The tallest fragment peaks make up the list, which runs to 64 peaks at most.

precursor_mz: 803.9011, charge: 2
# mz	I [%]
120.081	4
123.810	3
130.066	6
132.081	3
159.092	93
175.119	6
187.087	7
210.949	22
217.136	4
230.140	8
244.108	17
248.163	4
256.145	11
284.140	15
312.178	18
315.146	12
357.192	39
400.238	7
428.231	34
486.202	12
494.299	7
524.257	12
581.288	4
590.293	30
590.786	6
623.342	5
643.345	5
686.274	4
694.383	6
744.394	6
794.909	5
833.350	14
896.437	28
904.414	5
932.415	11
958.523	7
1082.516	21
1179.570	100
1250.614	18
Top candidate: IGWAPWSDAEFVTK
Posterior probability: 99%
Modified residues: none; Mass error: +3.0 ppm; Intensity explained: 76%; Backbone bonds with an ion: 8 of 13; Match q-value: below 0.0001; From protein: Glycine betaine/L-proline ABC transporter, periplasmic glycine betaine-binding protein, hypothetical (BruAb2_0494, Q578M1); Location: 33-46; Organism: Brucella abortus; Observed mass: 1605.788 Da; Order not shown by the fragments: I1-W3, S7-D8, F11-V12, T13-K14
Ions assigned: 248.163 (y2) | 494.299 (y4) | 623.342 (y5) | 694.383 (y6) | 896.437 (y8) | 1082.516 (y9) | 1179.570 (y10) | 590.293 (y10 2+) | 1250.614 (y11) | 357.192 (b3) | 428.231 (b4) | 581.288 (y10-H2O 2+) | 400.238 (a4) | 794.909 (p-H2O 2+) | 244.108 (int GW) | 256.145 (int PW-CO) | 284.140 (int PW) | 315.146 (int GWA) | 486.202 (int PWSD) | 120.081 (immonium F) | 159.092 (immonium W)

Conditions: The biological material was derived from Brucella abortus. Sample conditions: strain: 104-M; material: cells. The digest was prepared with trypsin. The mass spectrometer used for acquisition was Q Exactive.